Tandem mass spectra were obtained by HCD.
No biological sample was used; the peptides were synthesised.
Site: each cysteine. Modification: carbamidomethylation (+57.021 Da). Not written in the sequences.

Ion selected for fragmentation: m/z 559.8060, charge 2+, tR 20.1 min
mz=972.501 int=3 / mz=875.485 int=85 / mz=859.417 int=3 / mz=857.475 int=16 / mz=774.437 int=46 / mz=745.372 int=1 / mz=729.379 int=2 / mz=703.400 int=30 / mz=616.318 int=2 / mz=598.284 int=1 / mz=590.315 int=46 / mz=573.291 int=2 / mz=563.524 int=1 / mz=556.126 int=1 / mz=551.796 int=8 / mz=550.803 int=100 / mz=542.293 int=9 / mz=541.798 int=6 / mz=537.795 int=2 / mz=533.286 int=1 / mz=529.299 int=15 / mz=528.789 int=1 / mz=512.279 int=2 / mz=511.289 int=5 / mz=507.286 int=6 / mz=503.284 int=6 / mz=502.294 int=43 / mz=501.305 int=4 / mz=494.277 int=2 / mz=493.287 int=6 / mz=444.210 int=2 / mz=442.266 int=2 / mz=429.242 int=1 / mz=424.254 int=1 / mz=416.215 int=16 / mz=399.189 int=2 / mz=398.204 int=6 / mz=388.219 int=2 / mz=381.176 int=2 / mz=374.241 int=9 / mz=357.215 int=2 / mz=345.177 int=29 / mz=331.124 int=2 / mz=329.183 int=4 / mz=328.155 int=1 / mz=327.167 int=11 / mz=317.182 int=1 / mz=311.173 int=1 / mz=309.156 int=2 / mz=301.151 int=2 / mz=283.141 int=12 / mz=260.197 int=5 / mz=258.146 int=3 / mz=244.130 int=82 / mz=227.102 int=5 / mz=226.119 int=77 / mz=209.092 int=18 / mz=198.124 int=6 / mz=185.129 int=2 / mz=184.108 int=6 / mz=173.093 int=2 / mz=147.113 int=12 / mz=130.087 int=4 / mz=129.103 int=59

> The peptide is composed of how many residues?
Residues: 10.

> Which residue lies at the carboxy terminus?
K, lysine.

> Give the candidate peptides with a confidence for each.
DKTAISENLK (99%)

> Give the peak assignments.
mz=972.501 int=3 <b9+> / mz=875.485 int=85 <y8+> / mz=859.417 int=3 <b8+> / mz=857.475 int=16 <y8-H2O+> / mz=774.437 int=46 <y7+> / mz=745.372 int=1 <b7+> / mz=729.379 int=2 <n/a> / mz=703.400 int=30 <y6+> / mz=616.318 int=2 <n/a> / mz=598.284 int=1 <n/a> / mz=590.315 int=46 <y5+> / mz=573.291 int=2 <y5-NH3+> / mz=563.524 int=1 <n/a> / mz=556.126 int=1 <n/a> / mz=551.796 int=8 <n/a> / mz=550.803 int=100 <precursor-H2O++> / mz=542.293 int=9 <n/a> / mz=541.798 int=6 <n/a> / mz=537.795 int=2 <n/a> / mz=533.286 int=1 <n/a> / mz=529.299 int=15 <b5+> / mz=528.789 int=1 <n/a> / mz=512.279 int=2 <n/a> / mz=511.289 int=5 <b5-H2O+> / mz=507.286 int=6 <n/a> / mz=503.284 int=6 <y4+> / mz=502.294 int=43 <y9++> / mz=501.305 int=4 <a5+> / mz=494.277 int=2 <n/a> / mz=493.287 int=6 <y9-H2O++> / mz=444.210 int=2 <int ISEN> / mz=442.266 int=2 <n/a> / mz=429.242 int=1 <y8-H2O++> / mz=424.254 int=1 <n/a> / mz=416.215 int=16 <b4+> / mz=399.189 int=2 <b4-NH3+> / mz=398.204 int=6 <b4-H2O+> / mz=388.219 int=2 <a4+> / mz=381.176 int=2 <n/a> / mz=374.241 int=9 <y3+> / mz=357.215 int=2 <y3-NH3+> / mz=345.177 int=29 <b3+> / mz=331.124 int=2 <int SEN> / mz=329.183 int=4 <n/a> / mz=328.155 int=1 <b3-NH3+> / mz=327.167 int=11 <b3-H2O+> / mz=317.182 int=1 <a3+> / mz=311.173 int=1 <n/a> / mz=309.156 int=2 <n/a> / mz=301.151 int=2 <n/a> / mz=283.141 int=12 <n/a> / mz=260.197 int=5 <y2+> / mz=258.146 int=3 <n/a> / mz=244.130 int=82 <b2+> / mz=227.102 int=5 <b2-NH3+> / mz=226.119 int=77 <b2-H2O+> / mz=209.092 int=18 <n/a> / mz=198.124 int=6 <n/a> / mz=185.129 int=2 <int AI> / mz=184.108 int=6 <n/a> / mz=173.093 int=2 <int TA> / mz=147.113 int=12 <y1+> / mz=130.087 int=4 <y1-NH3+> / mz=129.103 int=59 <y1-H2O+>

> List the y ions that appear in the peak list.
y1, y2, y3, y4, y5, y6, y7, y8 and y9.

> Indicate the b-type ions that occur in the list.
b2, b3, b4, b5, b7, b8 and b9.

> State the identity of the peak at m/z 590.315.
Peak m/z 590.315 -> y5+: the last 5 residues (SENLK), charge 1+.